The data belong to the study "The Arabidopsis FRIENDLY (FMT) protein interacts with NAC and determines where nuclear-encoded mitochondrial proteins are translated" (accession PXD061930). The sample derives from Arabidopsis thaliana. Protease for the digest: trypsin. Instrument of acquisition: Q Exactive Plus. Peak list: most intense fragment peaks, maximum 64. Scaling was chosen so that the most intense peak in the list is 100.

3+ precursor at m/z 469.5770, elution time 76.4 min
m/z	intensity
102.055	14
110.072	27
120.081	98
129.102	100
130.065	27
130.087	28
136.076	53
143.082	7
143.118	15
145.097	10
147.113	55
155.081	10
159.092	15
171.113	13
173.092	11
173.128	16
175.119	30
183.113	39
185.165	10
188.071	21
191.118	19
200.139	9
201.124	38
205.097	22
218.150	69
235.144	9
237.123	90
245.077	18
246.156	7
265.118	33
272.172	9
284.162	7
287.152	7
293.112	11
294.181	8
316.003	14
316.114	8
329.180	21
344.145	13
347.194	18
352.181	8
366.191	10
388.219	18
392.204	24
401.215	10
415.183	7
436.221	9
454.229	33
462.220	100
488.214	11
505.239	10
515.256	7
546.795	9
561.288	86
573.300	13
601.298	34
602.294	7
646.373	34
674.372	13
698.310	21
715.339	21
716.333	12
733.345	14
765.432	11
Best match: EVKDFNIVDEAK (prob. 99%)
Mods: none; Molecular formula: C62H99N15O22; Monoisotopic mass: 1405.7089 Da; Precursor mass error: +0.2 ppm; Explained intensity: 53%; Bonds covered: 6 of 11; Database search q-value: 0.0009; Neutral mass: 1405.709 Da; Order not fixed by the main ion series: E1-N6
Assigned peaks: 129.102 -> y1-H2O, 462.220 -> y4, 120.081 -> Imm-F, 561.288 -> y5, 218.150 -> y2, 147.113 -> y1, 201.124 -> a2, 601.298 -> b5-H2O, 454.229 -> b4-H2O, 130.087 -> y1-NH3, 329.180 -> y3-H2O, 715.339 -> b6-H2O, 347.194 -> y3, 245.077 -> int. DE, 102.055 -> a1, 733.345 -> b6, 344.145 -> int. VDE, 674.372 -> y6, 716.333 -> b6-NH3, 505.239 -> int. KDFN, 200.139 -> y2-H2O, 316.114 -> int. DEA, 415.183 -> int. VDEA